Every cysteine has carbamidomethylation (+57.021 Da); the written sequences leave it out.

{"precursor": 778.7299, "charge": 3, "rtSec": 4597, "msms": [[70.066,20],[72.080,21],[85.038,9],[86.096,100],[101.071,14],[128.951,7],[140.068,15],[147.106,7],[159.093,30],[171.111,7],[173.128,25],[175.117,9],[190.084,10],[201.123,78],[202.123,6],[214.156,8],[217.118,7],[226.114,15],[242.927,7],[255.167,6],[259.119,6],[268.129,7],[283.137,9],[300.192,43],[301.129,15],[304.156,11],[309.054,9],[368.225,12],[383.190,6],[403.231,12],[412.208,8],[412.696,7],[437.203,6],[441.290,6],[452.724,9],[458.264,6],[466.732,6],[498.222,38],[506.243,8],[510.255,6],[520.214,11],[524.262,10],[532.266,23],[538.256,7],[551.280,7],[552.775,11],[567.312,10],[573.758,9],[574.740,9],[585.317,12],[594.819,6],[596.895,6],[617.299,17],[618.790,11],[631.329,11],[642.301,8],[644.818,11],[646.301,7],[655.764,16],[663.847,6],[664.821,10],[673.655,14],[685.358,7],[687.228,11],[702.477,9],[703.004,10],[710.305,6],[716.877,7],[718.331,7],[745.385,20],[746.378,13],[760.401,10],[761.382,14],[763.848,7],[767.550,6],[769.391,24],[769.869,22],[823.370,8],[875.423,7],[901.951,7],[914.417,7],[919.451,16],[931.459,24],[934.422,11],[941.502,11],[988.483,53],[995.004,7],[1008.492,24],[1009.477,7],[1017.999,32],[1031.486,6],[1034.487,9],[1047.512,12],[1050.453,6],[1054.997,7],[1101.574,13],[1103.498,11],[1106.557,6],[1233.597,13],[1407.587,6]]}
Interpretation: TVVPTSPDPGGPQIGWNVEVER
Posterior probability: 99%
Elemental formula: C103H160N28O34; Theoretical neutral mass: 2333.1652 Da; Order not shown by the fragments: T1-V2, P4-S6, P7-D8, P9-G11, P12-Q13
Peak identities:
  70.066 imm. P
  72.080 imm. V
  86.096 imm. L/I
  101.071 imm. Q
  159.093 imm. W
  171.111 internal IG
  173.128 a2+
  175.117 y1+
  201.123 b2+
  283.137 internal GPQ
  300.192 b3+
  301.129 internal WN
  304.156 y2+
  383.190 internal PTSP
  403.231 y3+
  532.266 y4+
  551.280 y9++
  567.312 b6-H2O+
  585.317 b6+
  631.329 y5+
  663.847 y11++
  745.385 y6+
  760.401 y14-H2O++
  769.391 y14++
  875.423 y16++
  931.459 y7+
  988.483 y8+
  1008.492 b11+
  1009.477 y19-NH3++
  1017.999 y19++
  1101.574 y9+
  1233.597 b13+

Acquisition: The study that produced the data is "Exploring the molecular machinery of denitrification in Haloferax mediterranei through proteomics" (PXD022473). Derived from Haloferax mediterranei ATCC 33500. The sample: strain: R-4 (ATCC 33500); material: membrane fraction (detergent micelles); genotype: wild type; treatment: anaerobic with 50 mM nitrate (denitrifying); time: 6 days anaerobic incubation; medium: 20% salt water with 0.5% yeast extract; extract: Triton X-100 solubilised membrane proteins; method: reversed-phase peptide LC, positive ESI QTOF, Auto MS/MS. Proteins were proteolysed with trypsin. Fragmentation method: CID.